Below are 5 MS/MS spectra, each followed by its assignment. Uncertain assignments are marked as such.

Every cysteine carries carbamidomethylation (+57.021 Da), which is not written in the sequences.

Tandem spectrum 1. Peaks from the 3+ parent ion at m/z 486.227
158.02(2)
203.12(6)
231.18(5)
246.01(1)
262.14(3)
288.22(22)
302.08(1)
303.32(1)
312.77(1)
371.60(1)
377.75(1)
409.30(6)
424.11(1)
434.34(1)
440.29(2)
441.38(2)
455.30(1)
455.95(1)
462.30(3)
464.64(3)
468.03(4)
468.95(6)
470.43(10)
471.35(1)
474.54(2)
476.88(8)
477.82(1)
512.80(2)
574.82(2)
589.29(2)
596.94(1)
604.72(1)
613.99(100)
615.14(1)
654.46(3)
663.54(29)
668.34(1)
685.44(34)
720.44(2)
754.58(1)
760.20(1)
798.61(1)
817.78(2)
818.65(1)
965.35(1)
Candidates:
  MVSDAAKYEAEDK	0.99
Interpreted peaks:
158.02(2) (unknown)
203.12(6) (a(2))
231.18(5) (b(2))
246.01(1) (unknown)
262.14(3) (y(2))
288.22(22) (b(6)++)
302.08(1) (unknown)
303.32(1) (unknown)
312.77(1) (unknown)
371.60(1) (unknown)
377.75(1) (unknown)
409.30(6) (unknown)
424.11(1) (unknown)
434.34(1) (unknown)
440.29(2) (unknown)
441.38(2) (unknown)
455.30(1) (unknown)
455.95(1) (unknown)
462.30(3) (y(4))
464.64(3) (unknown)
468.03(4) (unknown)
468.95(6) (unknown)
470.43(10) (unknown)
471.35(1) (unknown)
474.54(2) (unknown)
476.88(8) (unknown)
477.82(1) (unknown)
512.80(2) (y(9)++)
574.82(2) (unknown)
589.29(2) (unknown)
596.94(1) (unknown)
604.72(1) (unknown)
613.99(100) (y(11)++)
615.14(1) (unknown)
654.46(3) (y(12)-H2O++)
663.54(29) (y(12)++)
668.34(1) (unknown)
685.44(34) (b(7)-H2O)
720.44(2) (unknown)
754.58(1) (unknown)
760.20(1) (unknown)
798.61(1) (unknown)
817.78(2) (unknown)
818.65(1) (unknown)
965.35(1) (unknown)

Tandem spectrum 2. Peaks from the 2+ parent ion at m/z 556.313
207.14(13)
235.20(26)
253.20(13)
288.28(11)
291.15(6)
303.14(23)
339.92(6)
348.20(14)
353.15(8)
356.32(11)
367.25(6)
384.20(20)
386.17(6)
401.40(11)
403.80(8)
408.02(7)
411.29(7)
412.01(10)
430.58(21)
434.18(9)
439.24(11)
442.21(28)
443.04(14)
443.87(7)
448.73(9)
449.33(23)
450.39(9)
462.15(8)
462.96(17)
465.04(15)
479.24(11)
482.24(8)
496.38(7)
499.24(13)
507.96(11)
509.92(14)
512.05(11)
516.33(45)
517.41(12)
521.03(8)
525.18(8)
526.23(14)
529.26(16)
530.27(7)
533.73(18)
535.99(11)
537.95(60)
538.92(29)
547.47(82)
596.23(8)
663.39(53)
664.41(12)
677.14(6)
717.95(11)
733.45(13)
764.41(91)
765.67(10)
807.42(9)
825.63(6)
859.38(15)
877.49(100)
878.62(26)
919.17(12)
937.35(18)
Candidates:
  AYLTFDILR	0.99
Interpreted peaks:
207.14(13) (a(2))
235.20(26) (b(2))
253.20(13) (unknown)
288.28(11) (y(2))
291.15(6) (unknown)
303.14(23) (unknown)
339.92(6) (unknown)
348.20(14) (b(3))
353.15(8) (unknown)
356.32(11) (unknown)
367.25(6) (unknown)
384.20(20) (unknown)
386.17(6) (unknown)
401.40(11) (y(3))
403.80(8) (unknown)
408.02(7) (unknown)
411.29(7) (unknown)
412.01(10) (unknown)
430.58(21) (unknown)
434.18(9) (unknown)
439.24(11) (y(7)++)
442.21(28) (unknown)
443.04(14) (unknown)
443.87(7) (unknown)
448.73(9) (unknown)
449.33(23) (b(4))
450.39(9) (b(4) M+1)
462.15(8) (unknown)
462.96(17) (unknown)
465.04(15) (unknown)
479.24(11) (unknown)
482.24(8) (unknown)
496.38(7) (unknown)
499.24(13) (unknown)
507.96(11) (unknown)
509.92(14) (unknown)
512.05(11) (unknown)
516.33(45) (y(4))
517.41(12) (y(4) M+1)
521.03(8) (y(8)++)
525.18(8) (unknown)
526.23(14) (unknown)
529.26(16) (unknown)
530.27(7) (unknown)
533.73(18) (unknown)
535.99(11) (unknown)
537.95(60) (unknown)
538.92(29) (unknown)
547.47(82) (prec-H2O++)
596.23(8) (b(5))
663.39(53) (y(5))
664.41(12) (y(5) M+1)
677.14(6) (unknown)
717.95(11) (unknown)
733.45(13) (unknown)
764.41(91) (y(6))
765.67(10) (unknown)
807.42(9) (unknown)
825.63(6) (unknown)
859.38(15) (unknown)
877.49(100) (y(7))
878.62(26) (y(7) M+1)
919.17(12) (unknown)
937.35(18) (unknown)

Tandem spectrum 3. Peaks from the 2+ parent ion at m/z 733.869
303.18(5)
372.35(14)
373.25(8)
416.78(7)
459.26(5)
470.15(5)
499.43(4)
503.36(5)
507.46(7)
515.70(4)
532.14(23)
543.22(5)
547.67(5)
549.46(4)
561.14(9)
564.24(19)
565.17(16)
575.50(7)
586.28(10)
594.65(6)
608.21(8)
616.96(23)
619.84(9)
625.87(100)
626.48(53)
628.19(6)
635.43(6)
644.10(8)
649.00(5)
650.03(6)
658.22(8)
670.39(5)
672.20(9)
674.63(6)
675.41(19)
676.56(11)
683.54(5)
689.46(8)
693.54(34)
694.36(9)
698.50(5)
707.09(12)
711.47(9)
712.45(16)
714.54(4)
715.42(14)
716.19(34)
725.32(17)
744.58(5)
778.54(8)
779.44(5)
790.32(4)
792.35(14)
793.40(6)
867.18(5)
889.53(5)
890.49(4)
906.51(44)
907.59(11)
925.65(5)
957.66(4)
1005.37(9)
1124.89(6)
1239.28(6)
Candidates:
  TDTSGVNVEGGFRK	0.99
Interpreted peaks:
303.18(5) (y(2))
372.35(14) (unknown)
373.25(8) (unknown)
416.78(7) (unknown)
459.26(5) (unknown)
470.15(5) (unknown)
499.43(4) (unknown)
503.36(5) (y(9)++)
507.46(7) (unknown)
515.70(4) (unknown)
532.14(23) (y(10)++)
543.22(5) (b(6)-H2O)
547.67(5) (unknown)
549.46(4) (unknown)
561.14(9) (b(6))
564.24(19) (y(5))
565.17(16) (unknown)
575.50(7) (unknown)
586.28(10) (unknown)
594.65(6) (unknown)
608.21(8) (unknown)
616.96(23) (y(12)-H2O++)
619.84(9) (unknown)
625.87(100) (y(12)++)
626.48(53) (unknown)
628.19(6) (unknown)
635.43(6) (unknown)
644.10(8) (unknown)
649.00(5) (unknown)
650.03(6) (unknown)
658.22(8) (b(7)-NH3)
670.39(5) (unknown)
672.20(9) (unknown)
674.63(6) (unknown)
675.41(19) (b(7) or y(6)-H2O)
676.56(11) (unknown)
683.54(5) (unknown)
689.46(8) (unknown)
693.54(34) (y(6))
694.36(9) (y(6) M+1)
698.50(5) (unknown)
707.09(12) (unknown)
711.47(9) (unknown)
712.45(16) (unknown)
714.54(4) (unknown)
715.42(14) (unknown)
716.19(34) (unknown)
725.32(17) (unknown)
744.58(5) (unknown)
778.54(8) (unknown)
779.44(5) (unknown)
790.32(4) (unknown)
792.35(14) (y(7))
793.40(6) (y(7) M+1)
867.18(5) (unknown)
889.53(5) (unknown)
890.49(4) (unknown)
906.51(44) (y(8))
907.59(11) (y(8) M+1)
925.65(5) (unknown)
957.66(4) (unknown)
1005.37(9) (y(9))
1124.89(6) (unknown)
1239.28(6) (unknown)

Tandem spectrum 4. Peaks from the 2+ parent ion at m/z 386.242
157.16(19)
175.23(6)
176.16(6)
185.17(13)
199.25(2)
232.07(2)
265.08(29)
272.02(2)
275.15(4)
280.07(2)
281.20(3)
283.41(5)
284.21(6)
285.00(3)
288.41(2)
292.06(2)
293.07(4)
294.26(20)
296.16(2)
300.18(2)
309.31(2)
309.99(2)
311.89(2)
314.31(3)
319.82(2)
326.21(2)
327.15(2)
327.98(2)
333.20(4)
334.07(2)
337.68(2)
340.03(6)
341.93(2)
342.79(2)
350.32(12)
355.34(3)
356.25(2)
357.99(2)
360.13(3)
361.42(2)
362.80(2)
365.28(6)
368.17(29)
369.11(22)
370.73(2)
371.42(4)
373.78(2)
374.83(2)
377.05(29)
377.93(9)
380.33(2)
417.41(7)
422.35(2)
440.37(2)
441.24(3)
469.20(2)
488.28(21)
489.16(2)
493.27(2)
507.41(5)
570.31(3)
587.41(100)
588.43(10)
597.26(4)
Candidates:
  AIVAELR	0.90
Interpreted peaks:
157.16(19) (a(2) or y(1)-H2O)
175.23(6) (y(1))
176.16(6) (unknown)
185.17(13) (b(2))
199.25(2) (unknown)
232.07(2) (unknown)
265.08(29) (unknown)
272.02(2) (unknown)
275.15(4) (unknown)
280.07(2) (unknown)
281.20(3) (unknown)
283.41(5) (unknown)
284.21(6) (b(3))
285.00(3) (unknown)
288.41(2) (unknown)
292.06(2) (unknown)
293.07(4) (unknown)
294.26(20) (y(5)++)
296.16(2) (unknown)
300.18(2) (unknown)
309.31(2) (unknown)
309.99(2) (unknown)
311.89(2) (unknown)
314.31(3) (unknown)
319.82(2) (unknown)
326.21(2) (unknown)
327.15(2) (unknown)
327.98(2) (unknown)
333.20(4) (unknown)
334.07(2) (unknown)
337.68(2) (unknown)
340.03(6) (unknown)
341.93(2) (unknown)
342.79(2) (unknown)
350.32(12) (unknown)
355.34(3) (b(4))
356.25(2) (unknown)
357.99(2) (unknown)
360.13(3) (unknown)
361.42(2) (unknown)
362.80(2) (unknown)
365.28(6) (unknown)
368.17(29) (unknown)
369.11(22) (unknown)
370.73(2) (unknown)
371.42(4) (unknown)
373.78(2) (unknown)
374.83(2) (unknown)
377.05(29) (unknown)
377.93(9) (unknown)
380.33(2) (unknown)
417.41(7) (y(3))
422.35(2) (unknown)
440.37(2) (unknown)
441.24(3) (unknown)
469.20(2) (unknown)
488.28(21) (y(4))
489.16(2) (y(4) M+1)
493.27(2) (unknown)
507.41(5) (unknown)
570.31(3) (unknown)
587.41(100) (y(5))
588.43(10) (y(5) M+1)
597.26(4) (unknown)

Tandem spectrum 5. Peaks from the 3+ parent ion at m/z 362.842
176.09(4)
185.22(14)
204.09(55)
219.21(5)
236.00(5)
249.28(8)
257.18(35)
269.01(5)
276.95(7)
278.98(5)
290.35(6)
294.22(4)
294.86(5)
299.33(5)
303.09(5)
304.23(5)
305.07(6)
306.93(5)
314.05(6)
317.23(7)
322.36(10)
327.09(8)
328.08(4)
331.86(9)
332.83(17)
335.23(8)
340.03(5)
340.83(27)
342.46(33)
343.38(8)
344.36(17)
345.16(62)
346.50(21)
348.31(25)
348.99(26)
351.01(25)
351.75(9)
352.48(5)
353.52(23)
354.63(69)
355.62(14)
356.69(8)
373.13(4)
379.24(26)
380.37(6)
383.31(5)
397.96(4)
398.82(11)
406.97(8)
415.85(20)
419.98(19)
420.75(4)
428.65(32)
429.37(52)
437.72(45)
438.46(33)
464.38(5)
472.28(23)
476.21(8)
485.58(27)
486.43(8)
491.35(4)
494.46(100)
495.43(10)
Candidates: no reliable match

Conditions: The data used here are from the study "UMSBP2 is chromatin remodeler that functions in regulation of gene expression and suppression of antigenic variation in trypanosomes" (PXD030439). Sampled organism(s): Trypanosoma brucei. Digest: trypsin. Mass spectrometer LTQ Orbitrap, fragmentation CID. Expect fragment mass errors of up to 0.5 m/z.